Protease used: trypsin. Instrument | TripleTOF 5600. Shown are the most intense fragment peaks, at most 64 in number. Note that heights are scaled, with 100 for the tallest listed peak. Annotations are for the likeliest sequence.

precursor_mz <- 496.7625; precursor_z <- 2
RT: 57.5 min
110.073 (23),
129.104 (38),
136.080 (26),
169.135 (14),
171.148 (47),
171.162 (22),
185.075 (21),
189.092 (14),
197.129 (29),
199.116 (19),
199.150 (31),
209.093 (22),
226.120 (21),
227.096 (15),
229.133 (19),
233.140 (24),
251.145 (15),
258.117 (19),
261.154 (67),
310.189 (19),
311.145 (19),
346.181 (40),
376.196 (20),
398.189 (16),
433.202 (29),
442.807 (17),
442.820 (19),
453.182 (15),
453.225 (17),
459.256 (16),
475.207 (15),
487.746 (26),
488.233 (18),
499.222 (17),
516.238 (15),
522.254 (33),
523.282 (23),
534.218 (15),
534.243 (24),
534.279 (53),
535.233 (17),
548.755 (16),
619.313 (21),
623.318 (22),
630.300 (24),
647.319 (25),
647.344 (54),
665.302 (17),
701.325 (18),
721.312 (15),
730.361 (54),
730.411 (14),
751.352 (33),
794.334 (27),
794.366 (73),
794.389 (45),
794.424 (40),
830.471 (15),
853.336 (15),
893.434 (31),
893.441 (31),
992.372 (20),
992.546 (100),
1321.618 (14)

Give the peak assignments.
261.154 → y2 +NK
376.196 → y3 +D
433.202 → y4 +G
534.243 → y5 +T
647.344 → y6 +I
794.366 → y7 +M[Oxidation]
893.441 → y8 +V
199.150 → b2 +VV
346.181 → b3 +M[Oxidation]
459.256 → b4 +I
129.104 → y1-H2O
516.238 → y5-H2O
630.300 → y6-NH3
730.361 → y7-CH4SO
171.148 → a2
487.746 → parent-H2O^2+
488.233 → parent-NH3^2+

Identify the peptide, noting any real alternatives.
VVM[Oxidation]ITGDNK
Conf.: high

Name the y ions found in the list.
y2, y3, y4, y5, y6, y7 and y8.